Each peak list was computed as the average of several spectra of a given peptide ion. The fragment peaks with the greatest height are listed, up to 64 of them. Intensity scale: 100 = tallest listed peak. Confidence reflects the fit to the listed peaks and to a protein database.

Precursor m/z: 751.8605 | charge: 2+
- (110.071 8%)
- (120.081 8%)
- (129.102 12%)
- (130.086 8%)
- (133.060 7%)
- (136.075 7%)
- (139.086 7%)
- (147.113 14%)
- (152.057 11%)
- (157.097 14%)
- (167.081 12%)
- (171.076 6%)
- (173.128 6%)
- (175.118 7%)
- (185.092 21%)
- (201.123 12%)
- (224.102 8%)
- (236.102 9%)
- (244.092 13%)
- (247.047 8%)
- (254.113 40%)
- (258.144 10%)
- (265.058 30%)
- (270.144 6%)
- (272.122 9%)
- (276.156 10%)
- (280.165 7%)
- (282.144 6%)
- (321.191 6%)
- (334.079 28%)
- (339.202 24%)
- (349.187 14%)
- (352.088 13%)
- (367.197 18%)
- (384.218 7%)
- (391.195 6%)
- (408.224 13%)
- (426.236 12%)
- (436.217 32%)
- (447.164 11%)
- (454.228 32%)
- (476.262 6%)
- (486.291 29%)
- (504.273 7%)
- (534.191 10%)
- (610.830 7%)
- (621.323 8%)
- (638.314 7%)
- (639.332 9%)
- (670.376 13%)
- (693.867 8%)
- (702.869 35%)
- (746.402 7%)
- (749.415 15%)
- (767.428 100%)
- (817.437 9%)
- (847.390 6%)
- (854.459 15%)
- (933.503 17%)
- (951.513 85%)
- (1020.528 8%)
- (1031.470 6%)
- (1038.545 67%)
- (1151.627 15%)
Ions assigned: {"147.113": "y1+", "276.156": "y2+", "486.291": "y4+", "670.376": "y6+", "767.428": "y7+", "384.218": "y7++", "854.459": "y8+", "951.513": "y9+", "476.262": "y9++", "1038.545": "y10+", "1151.627": "y11+", "265.058": "b2+", "352.088": "b3+", "129.102": "y1-H2O+", "130.086": "y1-NH3+", "258.144": "y2-H2O+", "749.415": "y7-H2O+", "933.503": "y9-H2O+", "1020.528": "y10-H2O+", "610.830": "y12-H2O++", "167.081": "b2-H3PO4+", "247.047": "b2-H2O+", "254.113": "b3-H3PO4+", "334.079": "b3-H2O+", "367.197": "b4-H3PO4+", "447.164": "b4-H2O+", "454.228": "b5-H3PO4+", "534.191": "b5-H2O+", "638.314": "b7-H3PO4+", "702.869": "precursor-H3PO4++", "157.097": "int PS-CO", "173.128": "int SL-CO", "185.092": "int PS", "201.123": "int SL", "272.122": "int SPS", "282.144": "int PSP", "621.323": "int PPSPIE"}
Matches:
1. S(ph)PSLSPSPPSPIEK (70%)
2. SPS(ph)LSPSPPSPIEK (25%)
Too few site-determining ions to place the modification firmly.
Taxon: Mus musculus

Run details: This one is from Mus musculus. Acquired with HCD fragmentation.